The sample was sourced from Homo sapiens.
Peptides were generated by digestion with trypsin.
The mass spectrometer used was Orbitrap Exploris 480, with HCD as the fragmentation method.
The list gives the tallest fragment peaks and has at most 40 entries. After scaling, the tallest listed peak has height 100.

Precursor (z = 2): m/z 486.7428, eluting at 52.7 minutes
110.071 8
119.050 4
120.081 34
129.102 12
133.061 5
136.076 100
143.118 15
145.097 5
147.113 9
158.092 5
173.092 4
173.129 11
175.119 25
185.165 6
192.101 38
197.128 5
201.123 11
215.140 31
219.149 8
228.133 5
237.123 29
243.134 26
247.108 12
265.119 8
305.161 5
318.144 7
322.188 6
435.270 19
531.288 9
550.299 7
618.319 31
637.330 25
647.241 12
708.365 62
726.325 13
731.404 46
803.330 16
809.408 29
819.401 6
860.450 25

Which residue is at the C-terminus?
Arginine, R.

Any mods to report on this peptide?
The answer is no.

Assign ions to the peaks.
136.076 Y immonium; 708.365 y6; 120.081 F immonium; 809.408 y7; 237.123 a2; 637.330 y5; 175.119 y1; 435.270 y3; 247.108 b2-18; 265.119 b2; 550.299 y4; 318.144 b3-18; 322.188 y2; 158.092 y1-17; 305.161 y2-17; 145.097 internal-TA-28; 173.092 internal-TA

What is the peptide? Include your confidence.
YTASDLFR
Reliability: 99%